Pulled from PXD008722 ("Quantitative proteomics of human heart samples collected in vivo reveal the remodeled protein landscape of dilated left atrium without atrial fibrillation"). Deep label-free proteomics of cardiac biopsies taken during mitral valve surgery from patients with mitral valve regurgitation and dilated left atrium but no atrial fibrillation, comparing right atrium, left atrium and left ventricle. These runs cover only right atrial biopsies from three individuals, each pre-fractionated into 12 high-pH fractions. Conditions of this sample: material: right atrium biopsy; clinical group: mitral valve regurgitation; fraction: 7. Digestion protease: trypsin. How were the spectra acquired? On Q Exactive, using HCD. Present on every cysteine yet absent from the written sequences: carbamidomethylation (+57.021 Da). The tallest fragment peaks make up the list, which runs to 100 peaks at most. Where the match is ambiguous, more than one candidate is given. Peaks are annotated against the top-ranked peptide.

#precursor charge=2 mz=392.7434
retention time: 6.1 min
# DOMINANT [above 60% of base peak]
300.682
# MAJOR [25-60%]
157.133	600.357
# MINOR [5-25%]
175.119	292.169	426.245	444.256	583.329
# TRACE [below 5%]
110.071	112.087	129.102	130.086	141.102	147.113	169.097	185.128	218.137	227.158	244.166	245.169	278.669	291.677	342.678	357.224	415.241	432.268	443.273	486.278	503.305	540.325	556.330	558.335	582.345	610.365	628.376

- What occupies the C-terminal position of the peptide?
  R (arginine).

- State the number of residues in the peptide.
  The peptide is 7 residues long.

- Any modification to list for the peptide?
  No.

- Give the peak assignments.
  112.087 = R-NH3 immonium | 141.102 = PA-CO internal | 157.133 = a2 | 169.097 = PA internal | 175.119 = y1 | 185.128 = b2 | 291.677 = y5-H2O²⁺ | 292.169 = y5-NH3²⁺ | 300.682 = y5²⁺ | 357.224 = y6²⁺ | 415.241 = y3-NH3 | 426.245 = PATR internal | 432.268 = y3 | 486.278 = y4-NH3 | 503.305 = y4 | 582.345 = y5-H2O | 583.329 = y5-NH3 | 600.357 = y5 | 610.365 = b6

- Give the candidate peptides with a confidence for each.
  AIPATRR
Posterior probability: 0.98

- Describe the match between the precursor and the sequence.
  Theoretical m/z = 392.7430, thus error = +0.9 ppm.